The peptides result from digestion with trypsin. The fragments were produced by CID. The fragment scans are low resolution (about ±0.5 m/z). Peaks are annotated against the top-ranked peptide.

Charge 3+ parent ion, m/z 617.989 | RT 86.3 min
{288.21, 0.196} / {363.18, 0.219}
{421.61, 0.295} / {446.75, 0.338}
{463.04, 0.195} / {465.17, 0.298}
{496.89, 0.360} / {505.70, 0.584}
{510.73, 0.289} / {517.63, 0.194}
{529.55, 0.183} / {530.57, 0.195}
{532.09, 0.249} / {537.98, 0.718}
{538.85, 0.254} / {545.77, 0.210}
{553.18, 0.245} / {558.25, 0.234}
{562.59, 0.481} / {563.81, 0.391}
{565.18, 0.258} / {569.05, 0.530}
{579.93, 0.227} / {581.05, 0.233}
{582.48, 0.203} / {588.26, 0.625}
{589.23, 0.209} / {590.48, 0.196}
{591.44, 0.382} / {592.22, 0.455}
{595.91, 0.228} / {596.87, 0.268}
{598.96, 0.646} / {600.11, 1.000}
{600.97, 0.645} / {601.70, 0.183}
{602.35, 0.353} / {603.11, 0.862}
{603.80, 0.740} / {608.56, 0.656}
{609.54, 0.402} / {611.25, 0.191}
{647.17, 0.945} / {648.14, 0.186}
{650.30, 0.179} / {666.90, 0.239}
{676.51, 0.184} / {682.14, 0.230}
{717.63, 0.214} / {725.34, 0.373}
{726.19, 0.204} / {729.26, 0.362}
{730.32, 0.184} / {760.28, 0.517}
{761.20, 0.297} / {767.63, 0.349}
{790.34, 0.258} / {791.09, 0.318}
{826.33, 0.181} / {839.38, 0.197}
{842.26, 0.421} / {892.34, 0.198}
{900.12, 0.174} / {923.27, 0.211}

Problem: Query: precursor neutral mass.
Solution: 1850.945 Da, calculated as (m/z − 1.00728) × 3.

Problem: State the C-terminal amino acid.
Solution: R (arginine).

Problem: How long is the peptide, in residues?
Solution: Its length is 15 residues.

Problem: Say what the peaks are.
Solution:
- 288.21: y2
- 421.61: b7++
- 465.17: b8++
- 505.70: y8++
- 532.09: y4
- 562.59: y9++
- 603.11: b10++
- 647.17: y5
- 648.14: y5 isotope
- 725.34: b12++
- 729.26: b6
- 730.32: b6 isotope
- 760.28: y6
- 761.20: y6 isotope
- 839.38: b14++
- 842.26: b7
- 923.27: y7

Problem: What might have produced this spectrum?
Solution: TQSWLLISYLDEDLR (confidence 99%)